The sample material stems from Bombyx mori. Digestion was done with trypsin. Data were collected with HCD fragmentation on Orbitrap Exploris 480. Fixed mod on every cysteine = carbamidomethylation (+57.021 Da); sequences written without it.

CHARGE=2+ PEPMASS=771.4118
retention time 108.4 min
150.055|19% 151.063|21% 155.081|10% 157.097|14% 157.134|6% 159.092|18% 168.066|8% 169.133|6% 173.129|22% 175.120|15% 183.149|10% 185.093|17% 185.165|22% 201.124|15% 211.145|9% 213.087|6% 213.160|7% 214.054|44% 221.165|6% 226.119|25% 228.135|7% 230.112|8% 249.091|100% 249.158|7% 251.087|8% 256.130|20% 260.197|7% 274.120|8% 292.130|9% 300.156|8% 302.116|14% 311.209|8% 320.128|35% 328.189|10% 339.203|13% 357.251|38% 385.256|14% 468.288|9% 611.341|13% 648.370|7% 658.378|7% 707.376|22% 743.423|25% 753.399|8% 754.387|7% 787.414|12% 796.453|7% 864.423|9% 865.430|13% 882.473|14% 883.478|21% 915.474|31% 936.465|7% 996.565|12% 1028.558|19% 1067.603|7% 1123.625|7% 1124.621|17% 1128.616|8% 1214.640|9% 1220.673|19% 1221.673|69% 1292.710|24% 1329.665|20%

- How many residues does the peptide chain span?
  Residue count: 12.

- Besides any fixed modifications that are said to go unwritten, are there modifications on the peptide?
  No, none.

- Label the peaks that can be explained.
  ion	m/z
y1 +R	175.120
y3 +PL	385.256
y5 +CI	658.378
y6 +E	787.414
y7 +Q	915.474
y8 +L	1028.558
y9 +W	1214.640
y10 +D	1329.665
b2 +IV	213.160
b3 +D	328.189
a2	185.165
Imm-W	159.092

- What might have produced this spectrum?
  IVDWLQECIPLR (99%)

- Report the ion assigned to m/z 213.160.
  mz=213.160; ion=b2; description=the first 2 residues (IV), charge 1+

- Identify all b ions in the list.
  b2 and b3.

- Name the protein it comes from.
  CRAL-TRIO domain-containing protein (A0A8R1WMZ9), residues 220 to 231 (not unique: other genes encoding it, 2).